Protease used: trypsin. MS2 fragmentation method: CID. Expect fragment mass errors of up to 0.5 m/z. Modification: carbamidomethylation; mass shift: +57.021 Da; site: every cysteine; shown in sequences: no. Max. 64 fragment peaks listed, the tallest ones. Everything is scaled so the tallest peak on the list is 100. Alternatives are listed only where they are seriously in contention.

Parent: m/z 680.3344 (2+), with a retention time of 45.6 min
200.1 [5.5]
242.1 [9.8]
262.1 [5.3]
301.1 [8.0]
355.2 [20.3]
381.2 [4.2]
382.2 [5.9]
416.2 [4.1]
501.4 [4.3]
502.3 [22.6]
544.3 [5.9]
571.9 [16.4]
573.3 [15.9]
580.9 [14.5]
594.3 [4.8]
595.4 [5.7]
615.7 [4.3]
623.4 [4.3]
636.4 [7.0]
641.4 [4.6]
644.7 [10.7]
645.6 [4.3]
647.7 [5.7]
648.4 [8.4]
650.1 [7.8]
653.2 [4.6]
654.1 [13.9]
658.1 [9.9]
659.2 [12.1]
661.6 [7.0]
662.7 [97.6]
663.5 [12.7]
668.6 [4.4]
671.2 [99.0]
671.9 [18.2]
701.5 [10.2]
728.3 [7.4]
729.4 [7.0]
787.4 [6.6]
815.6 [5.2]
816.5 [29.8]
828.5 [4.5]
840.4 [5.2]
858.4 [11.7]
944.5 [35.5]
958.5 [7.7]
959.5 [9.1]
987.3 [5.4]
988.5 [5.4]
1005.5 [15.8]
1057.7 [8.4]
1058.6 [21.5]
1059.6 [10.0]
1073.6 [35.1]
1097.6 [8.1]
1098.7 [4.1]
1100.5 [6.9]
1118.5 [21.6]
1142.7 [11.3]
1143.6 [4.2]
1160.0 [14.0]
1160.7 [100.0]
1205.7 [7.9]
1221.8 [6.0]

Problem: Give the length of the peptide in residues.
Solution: It has 12 residues.

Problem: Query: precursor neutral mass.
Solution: 1358.654 Da. Working: subtract the proton mass 1.00728 from the m/z, then multiply by 2.

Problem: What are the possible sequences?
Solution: AQSEQDQAFLSK(+8) (confident, 99%)

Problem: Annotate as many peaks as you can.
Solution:
200.1,b2
242.1,y2
355.2,y3
416.2,b4
502.3,y4
544.3,b5
571.9,y10-H2O^2+
573.3,y5
580.9,y10^2+
641.4,b6-H2O
659.2,b6
671.2,precursor-H2O^2+
701.5,y6
787.4,b7
816.5,y7
840.4,b8-H2O
858.4,b8
944.5,y8
1005.5,b9
1073.6,y9
1100.5,b10-H2O
1118.5,b10
1160.7,y10
1205.7,b11

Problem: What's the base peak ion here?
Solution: m/z 1160.7 is y10: the last 10 residues (SEQDQAFLSK), charge 1+.